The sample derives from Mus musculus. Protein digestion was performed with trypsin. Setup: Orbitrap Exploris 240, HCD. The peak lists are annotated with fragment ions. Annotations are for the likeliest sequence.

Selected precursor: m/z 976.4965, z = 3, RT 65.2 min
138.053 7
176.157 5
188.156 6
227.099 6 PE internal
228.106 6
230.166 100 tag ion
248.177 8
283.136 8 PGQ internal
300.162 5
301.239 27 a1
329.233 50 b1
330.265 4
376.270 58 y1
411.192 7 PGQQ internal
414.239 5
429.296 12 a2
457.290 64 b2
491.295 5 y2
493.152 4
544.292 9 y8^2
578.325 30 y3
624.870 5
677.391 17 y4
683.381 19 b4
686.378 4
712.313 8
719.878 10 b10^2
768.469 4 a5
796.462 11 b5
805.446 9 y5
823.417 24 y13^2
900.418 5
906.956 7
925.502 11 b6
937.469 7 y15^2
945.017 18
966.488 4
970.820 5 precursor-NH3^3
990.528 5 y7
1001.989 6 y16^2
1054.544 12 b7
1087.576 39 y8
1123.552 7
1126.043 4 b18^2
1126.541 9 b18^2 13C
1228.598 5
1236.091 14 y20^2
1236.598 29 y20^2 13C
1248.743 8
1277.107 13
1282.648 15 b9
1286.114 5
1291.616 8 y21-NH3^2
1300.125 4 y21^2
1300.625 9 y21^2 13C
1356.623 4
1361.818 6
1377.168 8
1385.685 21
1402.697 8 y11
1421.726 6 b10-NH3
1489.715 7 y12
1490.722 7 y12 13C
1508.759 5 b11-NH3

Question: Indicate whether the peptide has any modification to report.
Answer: Yep: a TMT 6/10/11-plex tag on the N-terminus and a TMT 6/10/11-plex tag on K22.

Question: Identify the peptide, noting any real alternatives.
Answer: [+229.1629]-VQPEIEELDRSPSMPGQQVSDK[+229.1629]
Confidence: almost certain